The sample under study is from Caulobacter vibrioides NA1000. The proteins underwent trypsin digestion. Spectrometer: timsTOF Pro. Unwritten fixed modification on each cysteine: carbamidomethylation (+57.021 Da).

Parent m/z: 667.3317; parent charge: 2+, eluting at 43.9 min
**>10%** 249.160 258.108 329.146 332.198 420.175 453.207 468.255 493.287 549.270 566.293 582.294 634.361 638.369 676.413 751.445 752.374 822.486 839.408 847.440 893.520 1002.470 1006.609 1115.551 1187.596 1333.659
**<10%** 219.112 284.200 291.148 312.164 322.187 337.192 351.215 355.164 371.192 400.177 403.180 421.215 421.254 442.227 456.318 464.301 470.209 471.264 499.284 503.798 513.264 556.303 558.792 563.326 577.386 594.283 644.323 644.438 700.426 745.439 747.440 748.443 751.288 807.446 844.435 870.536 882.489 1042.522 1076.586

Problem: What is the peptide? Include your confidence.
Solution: FALYSWIYDR
P(correct): 99%

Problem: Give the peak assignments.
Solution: y6+ 839.408 | y5+ 752.374 | y7+ 1002.470 | y4+ 566.293 | y8+ 1115.551 | y3+ 453.207 | b3+ 332.198 | prec+ 1333.659 | b5+ 582.294 | y4-NH3+ 549.270 | b2+ 219.112

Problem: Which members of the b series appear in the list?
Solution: b2, b3 and b5.

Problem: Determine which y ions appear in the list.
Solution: y3, y4, y5, y6, y7 and y8.